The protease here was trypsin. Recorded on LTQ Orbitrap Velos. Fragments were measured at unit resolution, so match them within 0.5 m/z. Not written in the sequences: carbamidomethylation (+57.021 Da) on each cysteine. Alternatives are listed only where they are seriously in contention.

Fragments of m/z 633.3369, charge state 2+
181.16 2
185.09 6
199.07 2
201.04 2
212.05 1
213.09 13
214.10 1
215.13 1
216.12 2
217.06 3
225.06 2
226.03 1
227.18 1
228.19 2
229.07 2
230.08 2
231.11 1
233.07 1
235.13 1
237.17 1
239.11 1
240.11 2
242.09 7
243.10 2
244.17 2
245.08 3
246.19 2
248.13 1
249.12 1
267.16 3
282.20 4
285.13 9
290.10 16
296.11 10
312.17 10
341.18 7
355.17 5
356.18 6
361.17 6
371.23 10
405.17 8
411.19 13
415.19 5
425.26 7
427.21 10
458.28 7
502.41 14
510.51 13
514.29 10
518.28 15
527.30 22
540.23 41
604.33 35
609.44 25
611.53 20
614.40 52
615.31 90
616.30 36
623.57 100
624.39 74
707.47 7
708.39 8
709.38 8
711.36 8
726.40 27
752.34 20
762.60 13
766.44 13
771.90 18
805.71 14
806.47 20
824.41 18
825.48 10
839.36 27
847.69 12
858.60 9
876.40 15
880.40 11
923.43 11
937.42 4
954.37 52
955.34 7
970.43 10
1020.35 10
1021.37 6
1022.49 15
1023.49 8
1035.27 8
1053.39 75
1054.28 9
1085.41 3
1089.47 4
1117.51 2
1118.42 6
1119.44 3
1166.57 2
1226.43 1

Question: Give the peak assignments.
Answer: 185.09 = a(2)+; 213.09 = b(2)+; 296.11 = y(2)+; 312.17 = b(3)+; 411.19 = y(3)+; 427.21 = b(4)+; 514.29 = b(5)+; 527.30 = y(9)++; 540.23 = y(4)+; 708.39 = b(7)-H2O+; 726.40 = b(7)+; 752.34 = y(6)+; 839.36 = y(7)+; 937.42 = y(8)-NH3+; 954.37 = y(8)+; 955.34 = y(8)+ M+1; 970.43 = b(9)+; 1053.39 = y(9)+; 1054.28 = y(9)+ M+1; 1085.41 = b(10)+; 1166.57 = y(10)+

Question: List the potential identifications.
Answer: VLVDSLVEDDR(+6.02) (very strong, 99%)